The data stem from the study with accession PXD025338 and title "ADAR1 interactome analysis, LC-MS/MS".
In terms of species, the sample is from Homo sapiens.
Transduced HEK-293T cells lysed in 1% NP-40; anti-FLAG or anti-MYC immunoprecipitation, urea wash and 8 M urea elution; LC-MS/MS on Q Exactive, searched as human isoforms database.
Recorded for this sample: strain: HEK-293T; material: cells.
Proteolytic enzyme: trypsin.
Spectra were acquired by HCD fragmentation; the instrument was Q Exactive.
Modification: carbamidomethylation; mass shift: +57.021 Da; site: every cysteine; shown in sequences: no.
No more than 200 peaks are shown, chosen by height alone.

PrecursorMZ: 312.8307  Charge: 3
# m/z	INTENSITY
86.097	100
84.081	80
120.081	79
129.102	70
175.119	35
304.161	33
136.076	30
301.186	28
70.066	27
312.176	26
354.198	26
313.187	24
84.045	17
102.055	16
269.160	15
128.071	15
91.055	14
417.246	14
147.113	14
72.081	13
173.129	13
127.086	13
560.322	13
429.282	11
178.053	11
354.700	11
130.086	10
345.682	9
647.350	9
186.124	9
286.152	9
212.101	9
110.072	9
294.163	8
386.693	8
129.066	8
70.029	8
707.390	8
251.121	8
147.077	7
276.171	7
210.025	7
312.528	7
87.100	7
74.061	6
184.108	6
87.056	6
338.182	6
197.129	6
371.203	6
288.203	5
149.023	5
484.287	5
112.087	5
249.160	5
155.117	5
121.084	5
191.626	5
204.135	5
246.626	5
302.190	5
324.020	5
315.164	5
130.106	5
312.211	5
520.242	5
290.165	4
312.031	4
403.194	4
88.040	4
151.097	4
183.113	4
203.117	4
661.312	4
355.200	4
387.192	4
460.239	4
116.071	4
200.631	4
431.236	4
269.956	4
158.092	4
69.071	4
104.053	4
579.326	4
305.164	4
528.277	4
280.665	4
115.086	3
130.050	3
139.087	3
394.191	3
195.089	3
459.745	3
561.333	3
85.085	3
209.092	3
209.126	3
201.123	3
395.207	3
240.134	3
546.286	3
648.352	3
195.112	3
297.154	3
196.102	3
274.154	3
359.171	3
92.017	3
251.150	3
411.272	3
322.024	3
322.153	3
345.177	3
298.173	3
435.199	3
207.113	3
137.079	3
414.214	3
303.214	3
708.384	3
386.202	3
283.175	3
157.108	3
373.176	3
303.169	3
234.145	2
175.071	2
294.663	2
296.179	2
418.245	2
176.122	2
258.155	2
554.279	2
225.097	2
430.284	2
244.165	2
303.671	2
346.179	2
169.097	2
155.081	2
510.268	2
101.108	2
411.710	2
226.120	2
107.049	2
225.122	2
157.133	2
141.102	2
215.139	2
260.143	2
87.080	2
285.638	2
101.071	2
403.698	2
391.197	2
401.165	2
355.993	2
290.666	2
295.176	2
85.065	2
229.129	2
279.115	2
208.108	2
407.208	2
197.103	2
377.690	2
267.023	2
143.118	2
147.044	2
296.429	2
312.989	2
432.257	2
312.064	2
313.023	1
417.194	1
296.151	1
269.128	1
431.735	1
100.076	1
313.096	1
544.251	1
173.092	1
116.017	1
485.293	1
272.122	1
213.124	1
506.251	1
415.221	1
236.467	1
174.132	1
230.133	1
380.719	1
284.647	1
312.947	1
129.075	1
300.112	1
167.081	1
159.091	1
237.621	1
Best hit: FKN[+0.9840]ELER
How sure: firm
Mods: deamidation on N3; Elemental formula: C41H65N11O14; Monoisotopic mass: 935.4712 Da; Intensity explained: 35%; Bond coverage: 6 of 6; Stretches of unproven order: none
Ion assignments:
86.10 immonium L/I
84.08 immonium K-NH3
120.08 immonium F
175.12 y1
304.16 y2
84.05 immonium E-H2O
102.06 immonium E
417.25 y3
286.15 y2-H2O
386.69 y6-NH3^2
276.17 b2
87.10 immonium L/I iso1
112.09 immonium R-NH3
121.08 immonium F iso1
520.24 b4
661.31 y5
387.19 y6-NH3^2 iso1
158.09 y1-NH3
305.16 y2 iso1
528.28 y4-H2O
85.09 immonium K-NH3 iso1
209.13 y3^2
395.21 y6^2
546.29 y4
196.10 b3^2
322.15 y5-H2O^2
386.20 y6-H2O^2
157.11 y1-H2O
373.18 b6-NH3^2
418.25 y3 iso1
176.12 y1 iso1
101.11 immonium K
391.20 b3